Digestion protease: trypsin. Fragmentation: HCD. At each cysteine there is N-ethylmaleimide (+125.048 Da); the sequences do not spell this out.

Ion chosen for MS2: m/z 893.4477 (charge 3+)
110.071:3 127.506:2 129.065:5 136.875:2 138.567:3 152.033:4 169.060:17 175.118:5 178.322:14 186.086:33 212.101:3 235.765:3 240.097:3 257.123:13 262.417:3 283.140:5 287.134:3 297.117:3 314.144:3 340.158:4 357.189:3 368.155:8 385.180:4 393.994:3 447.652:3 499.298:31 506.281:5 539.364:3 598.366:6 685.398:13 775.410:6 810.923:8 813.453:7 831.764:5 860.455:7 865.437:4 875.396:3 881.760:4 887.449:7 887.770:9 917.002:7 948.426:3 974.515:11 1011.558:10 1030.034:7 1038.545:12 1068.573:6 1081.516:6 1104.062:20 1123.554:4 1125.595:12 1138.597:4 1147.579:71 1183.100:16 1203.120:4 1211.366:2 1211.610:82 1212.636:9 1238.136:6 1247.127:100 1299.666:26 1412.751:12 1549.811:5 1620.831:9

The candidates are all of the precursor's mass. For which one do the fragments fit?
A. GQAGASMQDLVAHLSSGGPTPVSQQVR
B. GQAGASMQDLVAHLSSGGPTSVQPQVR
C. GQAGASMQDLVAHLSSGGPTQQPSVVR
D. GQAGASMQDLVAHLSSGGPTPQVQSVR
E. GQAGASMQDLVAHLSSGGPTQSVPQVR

Chosen: E (GQAGASMQDLVAHLSSGGPTQSVPQVR). b and y ions matched: 26 for A, 27 for B, 27 for C, 26 for D and 29 for E.

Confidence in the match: 99%
Ion assignments: [(175.118, "y1"), (499.298, "y4"), (598.366, "y5"), (685.398, "y6"), (813.453, "y7"), (1011.558, "y9"), (506.281, "y9²⁺"), (1068.573, "y10"), (1125.595, "y11"), (1212.636, "y12"), (1299.666, "y13"), (1412.751, "y14"), (1549.811, "y15"), (775.410, "y15²⁺"), (1620.831, "y16"), (810.923, "y16²⁺"), (860.455, "y17²⁺"), (917.002, "y18²⁺"), (974.515, "y19²⁺"), (1038.545, "y20²⁺"), (1104.062, "y21²⁺"), (1147.579, "y22²⁺"), (1183.100, "y23²⁺"), (1211.610, "y24²⁺"), (1247.127, "y25²⁺"), (186.086, "b2"), (257.123, "b3"), (314.144, "b4"), (385.180, "b5"), (1030.034, "y20-NH3²⁺"), (1238.136, "y25-H2O²⁺"), (169.060, "b2-NH3"), (240.097, "b3-NH3"), (297.117, "b4-NH3"), (368.155, "b5-NH3"), (1081.516, "b23-H2O²⁺"), (357.189, "a5"), (887.449, "precursor-H2O³⁺"), (887.770, "precursor-NH3³⁺"), (129.065, "internal-AG"), (212.101, "internal-GGP"), (287.134, "internal-AGAS"), (110.071, "imm. H")]